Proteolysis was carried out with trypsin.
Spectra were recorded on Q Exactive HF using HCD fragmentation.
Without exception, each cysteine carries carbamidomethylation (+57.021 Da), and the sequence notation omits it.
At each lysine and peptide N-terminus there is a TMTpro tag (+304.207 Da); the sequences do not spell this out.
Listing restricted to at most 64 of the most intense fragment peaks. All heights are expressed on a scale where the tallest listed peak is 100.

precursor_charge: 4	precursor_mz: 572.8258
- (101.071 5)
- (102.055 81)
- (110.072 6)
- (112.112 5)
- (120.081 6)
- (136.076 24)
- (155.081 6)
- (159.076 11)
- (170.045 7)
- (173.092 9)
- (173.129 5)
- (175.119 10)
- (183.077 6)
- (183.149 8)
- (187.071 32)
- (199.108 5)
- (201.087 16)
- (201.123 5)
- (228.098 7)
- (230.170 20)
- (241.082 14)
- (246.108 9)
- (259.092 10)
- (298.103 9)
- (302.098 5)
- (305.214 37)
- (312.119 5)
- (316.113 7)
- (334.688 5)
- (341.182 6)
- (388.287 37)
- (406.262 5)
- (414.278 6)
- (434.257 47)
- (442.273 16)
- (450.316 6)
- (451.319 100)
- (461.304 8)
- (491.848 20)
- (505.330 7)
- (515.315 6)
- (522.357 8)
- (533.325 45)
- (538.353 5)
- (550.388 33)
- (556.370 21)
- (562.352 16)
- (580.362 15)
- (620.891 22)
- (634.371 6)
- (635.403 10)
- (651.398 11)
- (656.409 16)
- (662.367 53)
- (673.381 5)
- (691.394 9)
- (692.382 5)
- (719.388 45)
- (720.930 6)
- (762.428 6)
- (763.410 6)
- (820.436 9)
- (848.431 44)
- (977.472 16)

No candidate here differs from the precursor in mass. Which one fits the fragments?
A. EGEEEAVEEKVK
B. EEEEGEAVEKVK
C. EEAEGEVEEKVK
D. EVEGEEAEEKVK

D. Match counts for b and y ions: 6 for A, 5 for B, 6 for C and 13 for D.

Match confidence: 99%
Explained peaks:
mz,ion
451.319,y1
550.388,y2
491.848,y3++
556.370,y4++
620.891,y5++
656.409,y6++
720.930,y7++
434.257,b1
533.325,b2
662.367,b3
719.388,b4
848.431,b5
977.472,b6
515.315,b2-H2O
406.262,a1
505.330,a2
634.371,a3
691.394,a4
820.436,a5
159.076,internal-EG-CO
173.092,internal-EA-CO
183.077,internal-EA-H2O
187.071,internal-EG
201.087,internal-EA
241.082,internal-EE-H2O
259.092,internal-EE
298.103,internal-EGE-H2O
316.113,internal-EGE
562.352,internal-EK
762.428,internal-AEEK
102.055,imm(E)
305.214,cleaved tag